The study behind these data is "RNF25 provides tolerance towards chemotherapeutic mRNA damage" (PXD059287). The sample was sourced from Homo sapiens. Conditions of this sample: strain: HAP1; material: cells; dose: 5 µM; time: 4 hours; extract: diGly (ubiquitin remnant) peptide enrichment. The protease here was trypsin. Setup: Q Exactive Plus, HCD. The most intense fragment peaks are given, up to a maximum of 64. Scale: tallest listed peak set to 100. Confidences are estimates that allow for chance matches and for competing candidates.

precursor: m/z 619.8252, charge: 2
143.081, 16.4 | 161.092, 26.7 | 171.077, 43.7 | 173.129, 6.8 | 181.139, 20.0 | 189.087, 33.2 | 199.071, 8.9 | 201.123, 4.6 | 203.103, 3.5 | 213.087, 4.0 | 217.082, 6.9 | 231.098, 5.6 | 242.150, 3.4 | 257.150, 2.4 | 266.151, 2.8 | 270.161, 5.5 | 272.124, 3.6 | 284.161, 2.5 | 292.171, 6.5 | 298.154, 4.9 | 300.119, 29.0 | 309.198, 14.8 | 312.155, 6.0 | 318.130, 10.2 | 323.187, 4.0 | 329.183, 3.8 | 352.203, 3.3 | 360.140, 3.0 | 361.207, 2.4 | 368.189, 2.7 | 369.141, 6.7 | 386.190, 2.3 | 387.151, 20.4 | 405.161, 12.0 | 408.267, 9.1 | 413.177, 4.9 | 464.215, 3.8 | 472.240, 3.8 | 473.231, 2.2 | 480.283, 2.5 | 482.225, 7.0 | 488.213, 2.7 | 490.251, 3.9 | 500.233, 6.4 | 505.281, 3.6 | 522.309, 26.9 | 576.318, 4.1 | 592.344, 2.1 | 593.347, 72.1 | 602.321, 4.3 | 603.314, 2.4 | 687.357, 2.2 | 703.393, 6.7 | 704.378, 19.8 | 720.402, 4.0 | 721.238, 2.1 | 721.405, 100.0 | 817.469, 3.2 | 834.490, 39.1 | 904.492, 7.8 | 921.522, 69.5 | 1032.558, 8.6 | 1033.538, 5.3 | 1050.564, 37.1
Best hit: STESLQANVQR(+6) - 99%
Mods: a heavy SILAC label on R11
Calculated mass: 1237.6358 Da
Backbone bonds with an ion: 9 of 10
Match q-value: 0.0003
Source protein: Large ribosomal subunit protein eL13 (RPL13, P26373)
Precursor neutral mass: 1237.636 Da
Labelled peaks: 161.092 a2, 171.077 b2-H2O, 173.129 SL-CO internal, 181.139 y1, 189.087 b2, 199.071 ES-H2O internal, 201.123 SL internal, 203.103 TE-CO internal, 213.087 TE-H2O internal, 217.082 ES internal, 231.098 TE internal, 242.150 LQ internal, 292.171 y2-NH3, 300.119 b3-H2O, 309.198 y2, 318.130 b3, 329.183 SLQ internal, 361.207 y6^2, 387.151 b4-H2O, 405.161 b4, 408.267 y3, 500.233 b5-H2O, 505.281 y4-NH3, 522.309 y4, 593.347 y5, 704.378 y6-NH3, 721.405 y6, 817.469 y7-NH3, 834.490 y7, 904.492 y8-NH3, 921.522 y8, 1032.558 y9-H2O, 1033.538 y9-NH3, 1050.564 y9